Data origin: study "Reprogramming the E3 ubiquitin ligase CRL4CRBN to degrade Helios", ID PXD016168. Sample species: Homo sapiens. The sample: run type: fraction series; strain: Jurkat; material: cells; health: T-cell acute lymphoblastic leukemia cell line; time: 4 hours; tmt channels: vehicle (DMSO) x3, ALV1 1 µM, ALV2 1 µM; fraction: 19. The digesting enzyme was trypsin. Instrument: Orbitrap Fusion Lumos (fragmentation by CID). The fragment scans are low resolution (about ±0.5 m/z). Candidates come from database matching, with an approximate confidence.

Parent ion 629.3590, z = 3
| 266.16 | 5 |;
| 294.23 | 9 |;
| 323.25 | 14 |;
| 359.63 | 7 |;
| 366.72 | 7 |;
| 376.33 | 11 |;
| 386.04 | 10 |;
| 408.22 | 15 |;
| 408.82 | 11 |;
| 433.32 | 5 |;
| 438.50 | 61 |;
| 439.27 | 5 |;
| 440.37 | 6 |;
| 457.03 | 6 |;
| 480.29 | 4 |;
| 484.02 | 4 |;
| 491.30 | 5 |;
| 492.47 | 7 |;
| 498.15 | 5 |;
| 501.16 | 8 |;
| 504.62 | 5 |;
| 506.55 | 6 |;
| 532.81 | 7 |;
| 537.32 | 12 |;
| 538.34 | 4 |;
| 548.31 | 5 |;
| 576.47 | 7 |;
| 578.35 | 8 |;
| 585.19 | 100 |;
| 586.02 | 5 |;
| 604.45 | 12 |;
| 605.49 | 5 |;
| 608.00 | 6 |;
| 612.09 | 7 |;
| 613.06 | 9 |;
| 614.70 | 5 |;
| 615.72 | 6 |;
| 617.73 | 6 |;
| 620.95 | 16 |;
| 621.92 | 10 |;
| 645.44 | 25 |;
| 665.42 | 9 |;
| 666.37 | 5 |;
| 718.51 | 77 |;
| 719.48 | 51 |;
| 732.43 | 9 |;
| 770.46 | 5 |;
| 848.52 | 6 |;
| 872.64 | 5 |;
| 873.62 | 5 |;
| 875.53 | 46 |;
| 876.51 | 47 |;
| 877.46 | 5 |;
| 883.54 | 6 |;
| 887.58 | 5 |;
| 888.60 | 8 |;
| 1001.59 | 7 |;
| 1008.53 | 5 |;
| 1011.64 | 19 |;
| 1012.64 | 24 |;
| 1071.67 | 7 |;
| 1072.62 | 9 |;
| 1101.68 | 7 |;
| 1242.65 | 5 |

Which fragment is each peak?
y4: 480.29
y5: 537.32
y6: 665.42
y8: 875.53
y8++: 438.50
y10: 1071.67
y11++: 585.19
b2: 491.30
b3: 604.45
b4: 718.51
b7: 1011.64
y5 13C: 538.34
b3 13C: 605.49

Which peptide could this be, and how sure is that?
(tmt)-NFINPPVPLQGPHAR
Confidence: 0.99

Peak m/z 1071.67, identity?
m/z 1071.67 is y10: the last 10 residues (PVPLQGPHAR), charge 1+.

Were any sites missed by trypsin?
No.